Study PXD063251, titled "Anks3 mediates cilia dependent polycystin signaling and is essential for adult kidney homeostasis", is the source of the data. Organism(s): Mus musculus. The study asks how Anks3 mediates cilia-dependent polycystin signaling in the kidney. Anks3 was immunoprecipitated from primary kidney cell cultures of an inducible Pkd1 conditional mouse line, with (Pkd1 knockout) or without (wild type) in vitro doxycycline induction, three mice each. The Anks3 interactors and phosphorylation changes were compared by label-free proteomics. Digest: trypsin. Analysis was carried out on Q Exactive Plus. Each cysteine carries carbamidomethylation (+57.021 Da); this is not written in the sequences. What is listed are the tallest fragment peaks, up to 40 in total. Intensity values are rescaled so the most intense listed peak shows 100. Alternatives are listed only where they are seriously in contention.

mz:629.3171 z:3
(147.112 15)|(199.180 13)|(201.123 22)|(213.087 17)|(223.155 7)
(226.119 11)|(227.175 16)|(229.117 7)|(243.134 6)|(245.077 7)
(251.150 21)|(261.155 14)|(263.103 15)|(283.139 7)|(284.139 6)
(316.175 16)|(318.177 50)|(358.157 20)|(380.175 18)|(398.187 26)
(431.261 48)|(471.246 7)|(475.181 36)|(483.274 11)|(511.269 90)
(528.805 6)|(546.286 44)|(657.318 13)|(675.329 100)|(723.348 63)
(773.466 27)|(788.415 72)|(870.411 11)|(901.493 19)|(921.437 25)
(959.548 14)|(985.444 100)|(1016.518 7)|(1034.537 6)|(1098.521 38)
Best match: HLM[Oxidation]LPDFDLLEDIGNK (very strong)
Bonds covered: 13 of 15
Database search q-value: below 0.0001
Protein match: X-ray repair cross-complementing protein 5 (Xrcc5, P27641)
Location: 82-97
Precursor neutral mass: 1884.929 Da
Order not shown by the fragments: H1-L2, P5-D6
Interpreted peaks: 147.112: y1 | 261.155: y2 | 318.177: y3 | 431.261: y4 | 546.286: y5 | 675.329: y6 | 788.415: y7 | 901.493: y8 | 1016.518: y9 | 251.150: b2 | 398.187: b3 | 511.269: b4 | 723.348: b6 | 870.411: b7 | 985.444: b8 | 1098.521: b9 | 657.318: y6-H2O | 380.175: b3-H2O | 223.155: a2 | 483.274: a4 | 199.180: int. LL-CO | 201.123: int. DL-CO | 213.087: int. PD | 227.175: int. LL | 229.117: int. DL | 243.134: int. LE | 245.077: int. ED | 263.103: int. DF | 358.157: int. LED | 471.246: int. DLLE | 475.181: int. PDFD